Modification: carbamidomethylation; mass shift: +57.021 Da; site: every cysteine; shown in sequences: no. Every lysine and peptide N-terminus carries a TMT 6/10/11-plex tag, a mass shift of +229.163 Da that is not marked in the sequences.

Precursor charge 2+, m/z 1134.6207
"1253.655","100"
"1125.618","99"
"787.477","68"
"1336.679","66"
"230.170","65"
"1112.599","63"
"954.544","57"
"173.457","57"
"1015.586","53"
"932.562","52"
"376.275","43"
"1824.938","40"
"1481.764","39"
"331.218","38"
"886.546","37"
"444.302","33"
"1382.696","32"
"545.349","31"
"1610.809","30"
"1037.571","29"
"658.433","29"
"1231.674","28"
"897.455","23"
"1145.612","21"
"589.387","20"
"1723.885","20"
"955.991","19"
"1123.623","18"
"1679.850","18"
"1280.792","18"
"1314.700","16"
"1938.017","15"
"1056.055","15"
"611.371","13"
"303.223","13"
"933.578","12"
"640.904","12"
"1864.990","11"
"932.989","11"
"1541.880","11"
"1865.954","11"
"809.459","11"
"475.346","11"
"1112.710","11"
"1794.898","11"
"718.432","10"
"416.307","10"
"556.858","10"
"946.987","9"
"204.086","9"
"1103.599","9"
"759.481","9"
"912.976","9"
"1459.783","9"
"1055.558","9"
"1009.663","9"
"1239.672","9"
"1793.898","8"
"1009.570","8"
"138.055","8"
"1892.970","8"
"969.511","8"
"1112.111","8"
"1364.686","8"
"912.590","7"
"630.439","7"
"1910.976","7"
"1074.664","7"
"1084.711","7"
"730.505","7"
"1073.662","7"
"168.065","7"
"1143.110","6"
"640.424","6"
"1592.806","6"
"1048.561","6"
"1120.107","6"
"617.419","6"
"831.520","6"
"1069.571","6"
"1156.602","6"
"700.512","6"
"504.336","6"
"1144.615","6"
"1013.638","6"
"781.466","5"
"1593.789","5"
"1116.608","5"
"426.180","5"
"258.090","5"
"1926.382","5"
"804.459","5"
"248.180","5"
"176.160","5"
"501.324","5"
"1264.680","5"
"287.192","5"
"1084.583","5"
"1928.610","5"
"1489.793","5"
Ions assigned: 376.275 [y1], 475.346 [y2], 589.387 [y3], 718.432 [y4], 831.520 [y5], 932.562 [y6], 1069.571 [y7], 1156.602 [y8], 1253.655 [y9], 1382.696 [y10], 1481.764 [y11], 1610.809 [y12], 1723.885 [y13], 1824.938 [y14], 912.976 [y14^2], 1938.017 [y15], 969.511 [y15^2], 331.218 [b1], 444.302 [b2], 545.349 [b3], 658.433 [b4], 787.477 [b5], 886.546 [b6], 1015.586 [b7], 1336.679 [b10], 1679.850 [b13], 1793.898 [b14], 1892.970 [b15], 1364.686 [y10-H2O], 1592.806 [y12-H2O], 1593.789 [y12-NH3], 640.424 [b4-H2O], 303.223 [a1], 416.307 [a2], 630.439 [a4], 759.481 [a5], 1125.618 [precursor-H2O^2], 230.170 [tag ion], 1794.898 [b14 isotope]
Assignment: TITLEVEPSDTIENVK + a sodium ion in place of a proton (+21.982 Da) (site open), 90%
Precursor neutral mass: 2267.227 Da

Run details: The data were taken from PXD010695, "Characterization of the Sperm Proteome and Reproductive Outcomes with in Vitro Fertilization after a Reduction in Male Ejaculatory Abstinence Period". Species of origin: Homo sapiens. Recorded for this sample: material: sperm from semen; clinical group: normal. Protein cleavage by trypsin. MS2 spectra: HCD, acquired on Orbitrap Fusion.